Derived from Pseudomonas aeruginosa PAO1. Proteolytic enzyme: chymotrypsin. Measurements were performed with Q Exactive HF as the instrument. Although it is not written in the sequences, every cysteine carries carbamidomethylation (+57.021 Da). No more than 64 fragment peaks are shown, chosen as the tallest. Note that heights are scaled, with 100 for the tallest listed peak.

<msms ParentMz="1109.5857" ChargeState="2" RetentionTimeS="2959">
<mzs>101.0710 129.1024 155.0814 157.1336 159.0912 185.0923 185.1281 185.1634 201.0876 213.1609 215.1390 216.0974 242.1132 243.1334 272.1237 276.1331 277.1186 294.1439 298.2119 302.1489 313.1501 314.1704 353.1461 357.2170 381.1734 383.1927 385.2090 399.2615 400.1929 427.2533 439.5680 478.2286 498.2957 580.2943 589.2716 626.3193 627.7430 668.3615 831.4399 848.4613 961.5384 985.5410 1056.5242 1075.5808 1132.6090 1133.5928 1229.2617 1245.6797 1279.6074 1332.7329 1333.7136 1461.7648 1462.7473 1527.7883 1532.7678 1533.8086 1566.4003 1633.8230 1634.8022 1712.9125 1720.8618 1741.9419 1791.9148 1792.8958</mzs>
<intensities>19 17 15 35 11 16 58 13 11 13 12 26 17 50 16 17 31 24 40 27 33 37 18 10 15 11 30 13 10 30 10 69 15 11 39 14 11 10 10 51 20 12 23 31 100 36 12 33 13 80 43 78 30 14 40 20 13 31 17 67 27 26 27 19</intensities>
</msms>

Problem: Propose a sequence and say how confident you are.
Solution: AIIEASTAESIGNIRTLPSQF
Certainty: 0.99
Alternative assignments: none in contention

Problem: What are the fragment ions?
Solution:
m/z 294.1439: y2
m/z 381.1734: y3
m/z 478.2286: y4
m/z 848.4613: y7
m/z 961.5384: y8
m/z 1075.5808: y9
m/z 1132.6090: y10
m/z 1245.6797: y11
m/z 1332.7329: y12
m/z 1461.7648: y13
m/z 1720.8618: y16
m/z 1791.9148: y17
m/z 185.1281: b2
m/z 298.2119: b3
m/z 427.2533: b4
m/z 498.2957: b5
m/z 276.1331: y2-H2O
m/z 277.1186: y2-NH3
m/z 831.4399: y7-NH3
m/z 668.3615: b7-H2O
m/z 157.1336: a2
m/z 399.2615: a4
m/z 185.0923: int(PS)
m/z 201.0876: int(EA)
m/z 215.1390: int(TL)
m/z 216.0974: int(SQ)
m/z 243.1334: int(IE)
m/z 313.1501: int(PSQ)
m/z 314.1704: int(IEA)
m/z 101.0710: Q immonium

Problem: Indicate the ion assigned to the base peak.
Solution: m/z 1132.6090 = y10; the last 10 residues (GNIRTLPSQF), charge 1+.

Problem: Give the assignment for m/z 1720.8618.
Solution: The signal at m/z 1720.8618 corresponds to y16, namely the last 16 residues (STAESIGNIRTLPSQF), charge 1+.

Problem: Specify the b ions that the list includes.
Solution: b2, b3, b4 and b5.

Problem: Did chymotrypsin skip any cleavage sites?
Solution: Missed sites: 0.